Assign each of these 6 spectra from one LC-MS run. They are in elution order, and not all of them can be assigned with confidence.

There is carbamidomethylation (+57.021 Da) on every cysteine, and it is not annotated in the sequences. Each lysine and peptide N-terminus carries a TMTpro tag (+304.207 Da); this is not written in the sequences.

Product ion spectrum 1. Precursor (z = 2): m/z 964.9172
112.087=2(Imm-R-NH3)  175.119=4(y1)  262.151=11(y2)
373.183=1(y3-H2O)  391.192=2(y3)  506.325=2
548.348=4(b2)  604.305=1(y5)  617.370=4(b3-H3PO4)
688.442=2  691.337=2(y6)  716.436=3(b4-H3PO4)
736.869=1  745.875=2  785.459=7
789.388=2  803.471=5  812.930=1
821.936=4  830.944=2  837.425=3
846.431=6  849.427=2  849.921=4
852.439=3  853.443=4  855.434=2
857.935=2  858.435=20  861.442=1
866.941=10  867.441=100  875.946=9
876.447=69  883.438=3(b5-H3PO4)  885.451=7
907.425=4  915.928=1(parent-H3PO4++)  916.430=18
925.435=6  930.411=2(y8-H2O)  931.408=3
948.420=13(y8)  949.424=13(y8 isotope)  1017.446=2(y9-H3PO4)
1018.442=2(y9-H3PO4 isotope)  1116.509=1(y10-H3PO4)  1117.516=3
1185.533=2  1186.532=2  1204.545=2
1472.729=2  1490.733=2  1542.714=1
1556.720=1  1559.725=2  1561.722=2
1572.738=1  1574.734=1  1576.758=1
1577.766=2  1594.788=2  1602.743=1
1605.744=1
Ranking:
1. SRS(+79.97)VS(+79.97)PCSNVESR (prob. 75%)
2. S(+79.97)RSVS(+79.97)PCSNVESR (prob. 10%)
These differ only in where the modification sits.
Measured neutral mass: 1927.820 Da

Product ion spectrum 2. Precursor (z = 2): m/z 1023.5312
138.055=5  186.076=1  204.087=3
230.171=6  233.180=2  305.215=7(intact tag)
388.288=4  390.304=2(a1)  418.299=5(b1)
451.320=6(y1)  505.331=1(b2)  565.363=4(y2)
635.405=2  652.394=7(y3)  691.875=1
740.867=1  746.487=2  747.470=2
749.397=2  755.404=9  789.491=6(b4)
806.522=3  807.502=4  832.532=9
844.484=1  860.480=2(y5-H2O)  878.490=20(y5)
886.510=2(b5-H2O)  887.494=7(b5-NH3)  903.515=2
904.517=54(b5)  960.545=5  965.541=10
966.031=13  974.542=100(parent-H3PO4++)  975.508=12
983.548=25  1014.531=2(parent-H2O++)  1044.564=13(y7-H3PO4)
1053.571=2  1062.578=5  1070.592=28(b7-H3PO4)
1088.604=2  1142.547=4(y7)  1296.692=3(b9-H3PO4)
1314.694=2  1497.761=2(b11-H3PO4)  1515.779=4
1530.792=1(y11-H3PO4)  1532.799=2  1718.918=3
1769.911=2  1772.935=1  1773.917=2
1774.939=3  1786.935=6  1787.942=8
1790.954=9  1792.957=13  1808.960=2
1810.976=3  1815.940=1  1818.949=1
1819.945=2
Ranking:
1. ISQRDPS(+79.97)PESNK (prob. 99%)
Chemical formula: C71[13C]14H143N20[15N]4O31P; Explained intensity: 58%; Bond coverage: 8 of 11; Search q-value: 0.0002; Measured neutral mass: 2045.048 Da

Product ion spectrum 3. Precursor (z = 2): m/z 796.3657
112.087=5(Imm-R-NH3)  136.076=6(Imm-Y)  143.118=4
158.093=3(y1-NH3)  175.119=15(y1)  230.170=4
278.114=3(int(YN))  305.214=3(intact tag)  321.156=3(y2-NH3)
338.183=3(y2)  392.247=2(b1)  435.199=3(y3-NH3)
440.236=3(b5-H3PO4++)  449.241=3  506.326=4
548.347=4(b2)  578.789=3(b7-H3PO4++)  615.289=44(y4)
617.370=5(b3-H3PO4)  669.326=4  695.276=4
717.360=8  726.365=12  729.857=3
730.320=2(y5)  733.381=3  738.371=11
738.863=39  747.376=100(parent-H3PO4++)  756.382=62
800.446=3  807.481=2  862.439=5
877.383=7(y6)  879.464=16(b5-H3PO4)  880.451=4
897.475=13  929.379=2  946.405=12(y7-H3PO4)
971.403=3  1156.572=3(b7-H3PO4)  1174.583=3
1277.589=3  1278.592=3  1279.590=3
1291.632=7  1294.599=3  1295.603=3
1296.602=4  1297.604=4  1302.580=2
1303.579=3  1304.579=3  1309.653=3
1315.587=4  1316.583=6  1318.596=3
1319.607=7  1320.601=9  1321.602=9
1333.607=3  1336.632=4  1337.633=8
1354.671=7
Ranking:
1. SRS(+79.97)FDYNYR (prob. 99%)
Chemical formula: C61[13C]7H100N17[15N]2O23P; Explained intensity: 45%; Bond coverage: 7 of 8; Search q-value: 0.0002; Measured neutral mass: 1590.717 Da

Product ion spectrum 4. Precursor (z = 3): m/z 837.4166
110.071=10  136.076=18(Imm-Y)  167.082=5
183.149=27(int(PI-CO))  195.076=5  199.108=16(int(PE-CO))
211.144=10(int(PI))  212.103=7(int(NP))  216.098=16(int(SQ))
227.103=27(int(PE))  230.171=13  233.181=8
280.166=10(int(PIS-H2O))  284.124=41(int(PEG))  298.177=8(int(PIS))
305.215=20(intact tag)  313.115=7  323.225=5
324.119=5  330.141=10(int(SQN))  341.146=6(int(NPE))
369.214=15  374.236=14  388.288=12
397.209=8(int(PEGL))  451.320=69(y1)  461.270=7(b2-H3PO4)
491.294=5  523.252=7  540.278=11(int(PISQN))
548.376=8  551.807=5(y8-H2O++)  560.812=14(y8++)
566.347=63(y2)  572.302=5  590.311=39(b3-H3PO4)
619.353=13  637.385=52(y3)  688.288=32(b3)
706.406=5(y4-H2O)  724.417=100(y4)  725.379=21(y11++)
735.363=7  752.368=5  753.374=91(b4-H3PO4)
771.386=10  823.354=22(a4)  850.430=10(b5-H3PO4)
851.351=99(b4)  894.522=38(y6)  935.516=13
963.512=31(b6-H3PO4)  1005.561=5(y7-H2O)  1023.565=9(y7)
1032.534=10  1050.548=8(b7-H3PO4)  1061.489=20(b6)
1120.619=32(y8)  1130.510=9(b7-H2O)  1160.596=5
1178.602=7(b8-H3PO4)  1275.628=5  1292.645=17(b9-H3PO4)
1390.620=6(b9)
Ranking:
1. S(+79.97)SEYPISQNPEGLSADK (prob. 70%)
2. SS(+79.97)EYPISQNPEGLSADK (prob. 25%)
These differ only in where the modification sits.
Measured neutral mass: 2509.228 Da

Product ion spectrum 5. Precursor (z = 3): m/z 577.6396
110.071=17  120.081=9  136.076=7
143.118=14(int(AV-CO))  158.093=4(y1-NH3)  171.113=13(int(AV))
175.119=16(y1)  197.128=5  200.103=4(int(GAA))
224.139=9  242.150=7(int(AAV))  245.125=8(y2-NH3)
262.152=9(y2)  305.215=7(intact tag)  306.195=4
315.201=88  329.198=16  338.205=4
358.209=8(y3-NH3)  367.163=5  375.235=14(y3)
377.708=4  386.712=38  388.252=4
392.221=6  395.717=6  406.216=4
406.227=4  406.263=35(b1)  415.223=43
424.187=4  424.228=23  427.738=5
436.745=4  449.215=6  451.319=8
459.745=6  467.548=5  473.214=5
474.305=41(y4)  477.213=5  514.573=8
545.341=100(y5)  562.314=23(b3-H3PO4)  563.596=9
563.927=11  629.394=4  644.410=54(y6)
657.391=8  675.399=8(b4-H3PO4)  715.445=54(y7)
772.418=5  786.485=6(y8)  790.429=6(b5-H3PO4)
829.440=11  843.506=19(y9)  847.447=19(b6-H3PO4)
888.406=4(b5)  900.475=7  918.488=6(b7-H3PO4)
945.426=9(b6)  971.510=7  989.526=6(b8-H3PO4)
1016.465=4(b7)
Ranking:
1. TSS(+79.97)LDGAAVAVLSR (prob. 55%)
2. TS(+79.97)SLDGAAVAVLSR (prob. 45%)
These differ only in where the modification sits.
Measured neutral mass: 1729.897 Da

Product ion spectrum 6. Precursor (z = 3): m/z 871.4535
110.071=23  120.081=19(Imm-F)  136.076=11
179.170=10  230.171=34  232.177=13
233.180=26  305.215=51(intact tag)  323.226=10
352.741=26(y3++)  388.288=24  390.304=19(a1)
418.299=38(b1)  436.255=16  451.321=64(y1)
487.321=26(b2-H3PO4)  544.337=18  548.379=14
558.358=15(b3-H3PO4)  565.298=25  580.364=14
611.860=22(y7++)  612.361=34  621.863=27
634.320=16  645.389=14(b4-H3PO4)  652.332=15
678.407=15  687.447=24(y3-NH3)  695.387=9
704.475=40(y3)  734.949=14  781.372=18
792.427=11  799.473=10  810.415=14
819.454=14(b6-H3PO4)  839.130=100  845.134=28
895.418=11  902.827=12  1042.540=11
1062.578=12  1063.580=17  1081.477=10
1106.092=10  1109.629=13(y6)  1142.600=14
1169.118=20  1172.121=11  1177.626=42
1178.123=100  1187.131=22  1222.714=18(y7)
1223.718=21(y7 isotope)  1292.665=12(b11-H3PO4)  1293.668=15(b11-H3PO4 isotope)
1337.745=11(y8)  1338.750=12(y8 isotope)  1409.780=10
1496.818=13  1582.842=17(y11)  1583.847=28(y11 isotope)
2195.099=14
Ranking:
1. LS(+79.97)ASSSISSADLFEEPRK (prob. 75%)
2. LSAS(+79.97)SSISSADLFEEPRK (prob. 15%)
These differ only in where the modification sits.
Measured neutral mass: 2611.339 Da

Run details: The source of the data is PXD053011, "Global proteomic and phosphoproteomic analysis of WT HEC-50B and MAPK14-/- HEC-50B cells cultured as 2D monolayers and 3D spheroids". In terms of species, the sample is from Homo sapiens. Sample conditions: strain: HEC-50B; material: cells; time: 12 days culture; extract: phosphopeptides (Fe-NTA enrichment); mixed conditions: wild type and MAPK14 knockout, 2D monolayer and 3D spheroid; fraction: 3. The sample was digested using trypsin. Measured on Orbitrap Exploris 480 (HCD).